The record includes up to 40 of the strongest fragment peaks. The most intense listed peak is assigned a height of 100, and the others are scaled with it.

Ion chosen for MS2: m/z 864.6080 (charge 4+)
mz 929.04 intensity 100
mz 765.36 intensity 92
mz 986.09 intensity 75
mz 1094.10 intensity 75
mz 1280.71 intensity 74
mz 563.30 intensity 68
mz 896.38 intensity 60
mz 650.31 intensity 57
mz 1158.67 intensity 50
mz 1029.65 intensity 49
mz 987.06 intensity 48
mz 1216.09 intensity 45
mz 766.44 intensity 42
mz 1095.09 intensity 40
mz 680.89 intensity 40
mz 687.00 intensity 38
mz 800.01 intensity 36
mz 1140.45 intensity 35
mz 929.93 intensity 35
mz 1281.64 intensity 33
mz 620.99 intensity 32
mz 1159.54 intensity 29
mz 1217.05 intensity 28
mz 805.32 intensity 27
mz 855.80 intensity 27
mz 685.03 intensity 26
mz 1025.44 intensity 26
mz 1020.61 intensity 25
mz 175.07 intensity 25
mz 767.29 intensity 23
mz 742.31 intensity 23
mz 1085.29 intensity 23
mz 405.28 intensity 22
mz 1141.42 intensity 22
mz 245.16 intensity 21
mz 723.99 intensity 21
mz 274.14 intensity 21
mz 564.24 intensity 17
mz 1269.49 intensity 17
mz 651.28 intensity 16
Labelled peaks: 175.07 is y1 +R, 274.14 is y2 +V, 405.28 is y3 +M, 563.30 is y5 +GT, 650.31 is y6 +S, 765.36 is y7 +D, 896.38 is y8 +M, 1025.44 is y9 +E, 1140.45 is y10 +D, 1269.49 is y11 +E, 620.99 is b10^2, 685.03 is b11^2 +Q, 742.31 is b12^2 +D, 929.04 is b15^2 +DEE, 986.09 is b16^2 +N, 1029.65 is b17^2 +S, 687.00 is b17^3, 1094.10 is b18^2 +E, 1158.67 is b19^2 +E, 1216.09 is b20^2 +D, 1280.71 is b21^2 +E, 1020.61 is b17-18^2, 800.01 is b13^2 or y14^2, 1085.29 is b18-18^2 or b18-17^2, 564.24 is y5+i, 651.28 is y6+i, 766.44 is y7+i, 1141.42 is y10+i
Match: RQEAQQREVDQDDEENSEEDEMDSGTMVR
Certainty: 99%
Alternatives: none
Elemental formula: C132H211N43O62S2
Calculated monoisotopic mass: 3454.4121 Da
Precursor error: -2.7 ppm
Matched intensity: 76%
Backbone bonds with an ion: 16 of 28
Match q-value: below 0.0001
Species: Mus musculus
Observed mass: 3454.403 Da
Stretches of unproven order: R1-D10, D13-E15, G25-T26

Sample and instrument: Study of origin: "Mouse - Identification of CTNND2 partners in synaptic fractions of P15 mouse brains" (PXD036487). The analysed material came from Mus musculus. Sample details: strain: Swiss; material: brain synaptic membrane fraction; time: postnatal day 15. The peptides result from digestion with trypsin. Instrument: Orbitrap Fusion; fragmentation: HCD. Fragment masses are of low resolution, good to about 0.5 m/z.